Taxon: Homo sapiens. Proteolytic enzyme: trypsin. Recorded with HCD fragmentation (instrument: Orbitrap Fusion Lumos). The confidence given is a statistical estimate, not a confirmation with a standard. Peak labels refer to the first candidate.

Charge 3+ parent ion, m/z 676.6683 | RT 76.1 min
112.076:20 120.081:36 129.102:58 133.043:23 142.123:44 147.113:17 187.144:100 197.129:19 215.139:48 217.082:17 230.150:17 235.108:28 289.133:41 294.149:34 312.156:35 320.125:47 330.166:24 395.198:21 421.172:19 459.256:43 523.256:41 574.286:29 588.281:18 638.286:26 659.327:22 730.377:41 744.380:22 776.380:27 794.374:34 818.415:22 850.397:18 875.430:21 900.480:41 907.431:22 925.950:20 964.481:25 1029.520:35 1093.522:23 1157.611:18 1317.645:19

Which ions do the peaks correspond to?
147.113: y1
294.149: y2
395.198: y3
523.256: y5
638.286: y6
794.374: y7
964.481: y9
1093.522: y10
776.380: y14^2
907.431: y16^2
215.139: b2
330.166: b3
129.102: y1-H2O
230.150: y2-CH4SO
459.256: y5-CH4SO
574.286: y6-CH4SO
730.377: y7-CH4SO
900.480: y9-CH4SO
1029.520: y10-CH4SO
1317.645: y12-CH4SO
744.380: y14-CH4SO^2
875.430: y16-CH4SO^2
197.129: b2-H2O
312.156: b3-H2O
187.144: a2
217.082: TD internal
289.133: C[+57.0215]K internal
320.125: DFG internal
421.172: TDFG internal
120.081: imm(F)
133.043: imm(C(cam))

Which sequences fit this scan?
  ITDFGLC[+57.0215]KEGIK[+27.9949]DGATM[+15.9949]K: 90%